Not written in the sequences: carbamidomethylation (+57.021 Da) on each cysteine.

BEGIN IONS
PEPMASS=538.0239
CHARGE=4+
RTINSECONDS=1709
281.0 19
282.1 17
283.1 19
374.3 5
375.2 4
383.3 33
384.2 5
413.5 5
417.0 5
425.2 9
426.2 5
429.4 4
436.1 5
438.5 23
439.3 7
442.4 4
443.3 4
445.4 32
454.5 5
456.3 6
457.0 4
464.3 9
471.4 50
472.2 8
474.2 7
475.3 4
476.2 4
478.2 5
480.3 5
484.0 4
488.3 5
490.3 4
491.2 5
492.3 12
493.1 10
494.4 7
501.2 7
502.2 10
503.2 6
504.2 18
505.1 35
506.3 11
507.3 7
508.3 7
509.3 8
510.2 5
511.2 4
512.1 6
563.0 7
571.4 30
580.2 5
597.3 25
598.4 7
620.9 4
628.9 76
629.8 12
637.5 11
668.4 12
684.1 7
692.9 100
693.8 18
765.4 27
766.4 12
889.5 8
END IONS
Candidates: {"RARPESEDVTDQPAATHIR": "near certain"}
PTMs: none | Molecular formula: C88H145N31O32 | Observed mass: 2148.066 Da
Assignments:
383.3,y7²⁺
425.2,y3
464.3,b4-NH3
471.4,b8²⁺
505.1,y9²⁺
571.4,b10²⁺
597.3,y5
598.4,y5 13C
628.9,b11²⁺
668.4,y6
692.9,b12²⁺
765.4,y7
766.4,y7 13C

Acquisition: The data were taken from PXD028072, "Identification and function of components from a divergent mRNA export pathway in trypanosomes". The sample analysed here came from Trypanosoma cruzi Dm28c. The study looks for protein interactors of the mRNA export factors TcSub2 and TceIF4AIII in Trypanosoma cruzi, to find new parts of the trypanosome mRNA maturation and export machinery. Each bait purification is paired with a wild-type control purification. Experimental condition: strain: Dm28c; genotype: wild type. Enzyme: trypsin. Measured on LTQ Orbitrap XL ETD. Low-resolution MS/MS; allow 0.5 m/z on fragment masses.